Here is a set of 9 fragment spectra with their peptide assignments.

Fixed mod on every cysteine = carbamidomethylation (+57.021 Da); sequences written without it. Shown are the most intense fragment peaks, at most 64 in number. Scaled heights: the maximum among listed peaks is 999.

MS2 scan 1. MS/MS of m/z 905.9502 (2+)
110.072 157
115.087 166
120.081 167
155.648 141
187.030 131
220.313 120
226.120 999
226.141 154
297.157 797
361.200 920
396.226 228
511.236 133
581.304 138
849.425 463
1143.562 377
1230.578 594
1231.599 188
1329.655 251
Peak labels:
  120.08 imm. F
  226.12 internal PQ
  297.16 internal PQA
  361.20 y2
  396.23 internal PQAV
  581.30 b6
  849.43 y6
  1143.56 y8
  1230.58 y9
  1329.66 y10
Suggested sequence: ANPQAVSFFPIYDWR
ID confidence: 90%
Next best: -
Elemental formula: C87H119N21O22; Error: +1.1 ppm; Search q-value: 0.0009

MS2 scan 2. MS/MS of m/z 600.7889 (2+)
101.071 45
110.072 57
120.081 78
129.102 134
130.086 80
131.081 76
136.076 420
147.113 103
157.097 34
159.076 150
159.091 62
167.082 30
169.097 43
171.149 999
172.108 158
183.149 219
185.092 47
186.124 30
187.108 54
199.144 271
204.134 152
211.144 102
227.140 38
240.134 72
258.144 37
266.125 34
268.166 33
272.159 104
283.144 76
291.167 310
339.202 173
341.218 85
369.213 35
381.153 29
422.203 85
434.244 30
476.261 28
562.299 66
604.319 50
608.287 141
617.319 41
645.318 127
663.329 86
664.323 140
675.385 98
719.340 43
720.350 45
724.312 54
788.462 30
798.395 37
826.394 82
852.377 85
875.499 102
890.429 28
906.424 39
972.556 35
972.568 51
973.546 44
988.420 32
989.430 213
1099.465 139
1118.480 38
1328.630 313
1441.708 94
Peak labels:
  120.08 imm. F
  129.10 y1-H2O
  130.09 y1-NH3
  136.08 imm. Y
  147.11 y1
  186.12 y2-H2O
  187.11 y2-NH3
  204.13 y2
  283.14 a2
  617.32 y6
  890.43 y8
Suggested sequence: YFCLLDANGK
ID confidence: 90%
Next best: -
Elemental formula: C54H81N13O16S; Error: -1.0 ppm; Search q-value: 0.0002

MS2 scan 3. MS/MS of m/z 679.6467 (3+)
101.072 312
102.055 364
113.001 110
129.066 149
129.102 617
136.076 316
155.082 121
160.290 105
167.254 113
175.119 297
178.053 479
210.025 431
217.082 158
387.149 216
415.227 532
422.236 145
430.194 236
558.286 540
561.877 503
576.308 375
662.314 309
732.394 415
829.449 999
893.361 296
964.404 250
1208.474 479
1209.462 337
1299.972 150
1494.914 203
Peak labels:
  101.07 imm. Q
  102.06 imm. E
  129.07 internal AG
  136.08 imm. Y
  155.08 internal PG
  175.12 y1
  217.08 b2
  415.23 y8^2
  576.31 y5
  732.39 y7
  829.45 y8
  893.36 b8
  964.40 b9
  1208.47 b11
Suggested sequence: SENRDYAGAEDPGVQSVSR
ID confidence: 90%
Next best: -
Elemental formula: C82H129N27O34; Error: -0.6 ppm; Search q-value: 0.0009

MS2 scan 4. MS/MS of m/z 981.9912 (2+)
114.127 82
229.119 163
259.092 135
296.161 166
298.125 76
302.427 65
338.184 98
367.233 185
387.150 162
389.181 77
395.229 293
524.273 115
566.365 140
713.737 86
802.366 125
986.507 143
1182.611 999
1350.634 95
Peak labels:
  229.12 internal VE
  259.09 internal EE
  296.16 b3
  338.18 y2
  367.23 a4
  387.15 internal EEQ
  395.23 b4
  524.27 b5
  986.51 y8
  1182.61 y10
Suggested sequence: [Gln->pyro-Glu]-QALVEEQPVALTAYEYR
ID confidence: 90%
Next best: -
Elemental formula: C89H135N21O29; Error: -2.9 ppm; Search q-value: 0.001

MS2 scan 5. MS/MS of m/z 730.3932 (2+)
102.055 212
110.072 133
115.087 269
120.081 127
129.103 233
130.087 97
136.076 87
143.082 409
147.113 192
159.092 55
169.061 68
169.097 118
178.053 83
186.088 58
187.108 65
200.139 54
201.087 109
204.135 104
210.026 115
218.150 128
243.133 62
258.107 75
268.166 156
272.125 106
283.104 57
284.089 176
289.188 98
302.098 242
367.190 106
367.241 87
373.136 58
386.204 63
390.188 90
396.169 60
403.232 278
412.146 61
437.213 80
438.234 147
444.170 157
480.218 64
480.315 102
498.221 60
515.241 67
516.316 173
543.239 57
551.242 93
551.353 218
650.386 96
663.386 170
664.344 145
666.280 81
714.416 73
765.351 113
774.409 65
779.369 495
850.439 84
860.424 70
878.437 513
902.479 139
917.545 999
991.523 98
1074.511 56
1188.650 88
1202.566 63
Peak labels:
  102.06 imm. E
  115.09 a2
  129.10 y1-H2O
  130.09 y1-NH3
  136.08 imm. Y
  143.08 b2
  147.11 y1
  187.11 y2-NH3
  204.14 y2
  258.11 internal AEG
  268.17 internal VPA
  272.13 b3
  284.09 internal EGD-H2O
  302.10 internal EGD
  373.14 internal AEGD
  438.23 y4
  444.17 b5
  480.32 internal PAVVL
  543.24 b6
  551.35 internal PAVVLA
  650.39 y6
  917.55 y9
  1188.65 y12
Suggested sequence: AAEGDVPAVVLAYGK
ID confidence: 99%
Next best: -
Elemental formula: C66H106N16O21; Error: +0.0 ppm; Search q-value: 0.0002

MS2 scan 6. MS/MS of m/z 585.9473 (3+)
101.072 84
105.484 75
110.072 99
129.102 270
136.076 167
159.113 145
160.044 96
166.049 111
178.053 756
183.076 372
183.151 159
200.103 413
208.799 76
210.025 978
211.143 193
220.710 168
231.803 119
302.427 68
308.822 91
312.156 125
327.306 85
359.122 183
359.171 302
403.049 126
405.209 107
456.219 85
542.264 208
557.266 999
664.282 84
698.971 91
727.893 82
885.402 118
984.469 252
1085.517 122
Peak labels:
  110.07 imm. H
  129.10 y1-H2O
  183.08 b2-NH3
  200.10 b2
  405.21 y5
  542.26 y6
  885.40 y9
  984.47 y10
  1085.52 y11
Suggested sequence: AQGGEDLTVQQSHGGSGK
ID confidence: 90%
Next best: -
Elemental formula: C70H114N24O29; Error: +1.0 ppm; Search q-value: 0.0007

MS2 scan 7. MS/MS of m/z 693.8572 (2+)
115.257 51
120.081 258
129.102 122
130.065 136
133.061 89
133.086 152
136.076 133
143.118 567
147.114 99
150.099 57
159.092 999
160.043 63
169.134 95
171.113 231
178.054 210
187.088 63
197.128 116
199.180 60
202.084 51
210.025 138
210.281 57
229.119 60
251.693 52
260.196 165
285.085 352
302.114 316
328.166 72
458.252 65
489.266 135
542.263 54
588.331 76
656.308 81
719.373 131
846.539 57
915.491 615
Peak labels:
  129.10 y1-H2O
  143.12 a2
  147.11 y1
  159.09 imm. W
  169.13 internal PV-CO
  171.11 b2
  197.13 internal PV
  229.12 internal DL
  260.20 y2
  302.11 internal WD
  328.17 internal PVM
  458.25 y8^2
  489.27 y4
  588.33 y5
  656.31 internal PVMVND
  719.37 y6
  915.49 y8
Suggested sequence: GLWDPVMVNDLK
ID confidence: 99%
Next best: -
Elemental formula: C63H99N15O18S; Error: -1.1 ppm; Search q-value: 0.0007

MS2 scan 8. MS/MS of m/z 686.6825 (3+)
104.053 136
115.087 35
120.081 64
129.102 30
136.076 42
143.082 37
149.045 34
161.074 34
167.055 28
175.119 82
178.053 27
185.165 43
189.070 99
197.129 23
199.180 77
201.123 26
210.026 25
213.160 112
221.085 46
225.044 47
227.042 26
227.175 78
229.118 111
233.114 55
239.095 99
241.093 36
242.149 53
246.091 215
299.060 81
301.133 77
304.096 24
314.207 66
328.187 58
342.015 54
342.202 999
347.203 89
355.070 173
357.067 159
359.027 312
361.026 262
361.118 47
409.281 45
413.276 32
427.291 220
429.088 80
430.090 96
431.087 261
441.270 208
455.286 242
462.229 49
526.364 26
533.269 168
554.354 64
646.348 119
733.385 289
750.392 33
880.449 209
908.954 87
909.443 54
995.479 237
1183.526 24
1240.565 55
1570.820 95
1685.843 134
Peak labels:
  104.05 imm. M
  115.09 a2
  120.08 imm. F
  143.08 b2
  175.12 y1
  242.15 b3
  750.39 y12^2
  908.95 y15^2
  1570.82 y13
  1685.84 y14
Suggested sequence: AAVMDAVNAHFRPEFINR
ID confidence: 90%
Next best: -
Elemental formula: C91H140N28O25S; Error: -0.4 ppm; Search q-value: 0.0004

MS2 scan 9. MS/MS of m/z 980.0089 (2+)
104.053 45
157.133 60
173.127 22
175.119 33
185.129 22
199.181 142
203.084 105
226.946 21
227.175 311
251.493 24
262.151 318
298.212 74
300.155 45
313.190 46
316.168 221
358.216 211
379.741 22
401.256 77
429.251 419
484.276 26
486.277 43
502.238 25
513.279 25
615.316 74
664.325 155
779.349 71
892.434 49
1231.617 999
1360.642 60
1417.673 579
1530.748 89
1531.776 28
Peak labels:
  104.05 imm. M
  157.13 internal AI-CO
  175.12 y1
  185.13 internal AI
  199.18 a2
  203.08 internal MA
  227.18 b2
  262.15 y2
  300.16 internal IGE
  316.17 internal LMA
  358.22 b3
  401.26 a4
  429.25 b4
  664.33 y6
  779.35 y7
  892.43 y8
  1231.62 y11
  1360.64 y12
  1417.67 y13
  1530.75 y14
Suggested sequence: LLMAIGEPELLDTSVDSR
ID confidence: 99%
Next best: -
Elemental formula: C84H143N21O30S; Error: +0.1 ppm; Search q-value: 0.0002

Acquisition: Cleavage enzyme: trypsin. For these measurements the instrument was Orbitrap Fusion. Peaks come from MaxQuant's processed lists, in which most multiply charged fragments are given as 1+.